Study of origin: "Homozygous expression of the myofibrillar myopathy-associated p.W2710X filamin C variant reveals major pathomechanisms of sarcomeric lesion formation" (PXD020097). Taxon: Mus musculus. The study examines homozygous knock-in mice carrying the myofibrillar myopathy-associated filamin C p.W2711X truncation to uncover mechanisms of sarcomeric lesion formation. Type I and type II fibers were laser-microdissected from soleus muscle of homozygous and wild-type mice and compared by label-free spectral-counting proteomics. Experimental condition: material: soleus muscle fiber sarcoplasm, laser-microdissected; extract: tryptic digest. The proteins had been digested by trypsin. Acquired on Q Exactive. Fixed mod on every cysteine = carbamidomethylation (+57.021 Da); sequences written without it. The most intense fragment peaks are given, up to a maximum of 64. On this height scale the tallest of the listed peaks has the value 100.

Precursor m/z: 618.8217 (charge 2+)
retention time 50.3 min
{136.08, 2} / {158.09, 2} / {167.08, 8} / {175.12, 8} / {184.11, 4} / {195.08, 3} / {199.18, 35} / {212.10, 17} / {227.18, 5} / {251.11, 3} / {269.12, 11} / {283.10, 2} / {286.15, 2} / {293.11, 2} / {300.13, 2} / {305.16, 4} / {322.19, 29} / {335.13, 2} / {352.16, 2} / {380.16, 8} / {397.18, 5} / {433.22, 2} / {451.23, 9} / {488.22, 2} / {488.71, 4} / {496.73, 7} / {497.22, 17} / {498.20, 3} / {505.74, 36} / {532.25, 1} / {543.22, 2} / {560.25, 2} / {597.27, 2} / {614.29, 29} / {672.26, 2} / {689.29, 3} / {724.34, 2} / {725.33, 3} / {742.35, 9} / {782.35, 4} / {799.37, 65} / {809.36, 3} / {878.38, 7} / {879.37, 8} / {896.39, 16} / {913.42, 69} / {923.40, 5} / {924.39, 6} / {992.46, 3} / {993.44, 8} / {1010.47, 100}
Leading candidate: LIPNGQYEFR (confidence 99%)
Mods: none; Molecular formula: C57H85N15O16; Monoisotopic mass: 1235.6299 Da; Error: -0.8 ppm; Backbone bonds with an ion: 8 of 9; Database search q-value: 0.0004; From protein: Titin (Ttn, A2ASS6); Protein positions: 17352-17361; Observed mass: 1235.629 Da; Stretches of unproven order: none
Fragment matches: 175.12 -> y1; 322.19 -> y2; 451.23 -> y3; 614.29 -> y4; 742.35 -> y5; 799.37 -> y6; 913.42 -> y7; 1010.47 -> y8; 505.74 -> y8(2+); 227.18 -> b2; 158.09 -> y1-NH3; 305.16 -> y2-NH3; 433.22 -> y3-H2O; 597.27 -> y4-NH3; 724.34 -> y5-H2O; 725.33 -> y5-NH3; 782.35 -> y6-NH3; 896.39 -> y7-NH3; 992.46 -> y8-H2O; 993.44 -> y8-NH3; 496.73 -> y8-H2O(2+); 497.22 -> y8-NH3(2+); 199.18 -> a2; 184.11 -> internal PN-CO; 212.10 -> internal PN; 269.12 -> internal PNG; 293.11 -> internal YE; 300.13 -> internal NGQ; 397.18 -> internal PNGQ; 560.25 -> internal PNGQY; 689.29 -> internal PNGQYE; 136.08 -> imm. Y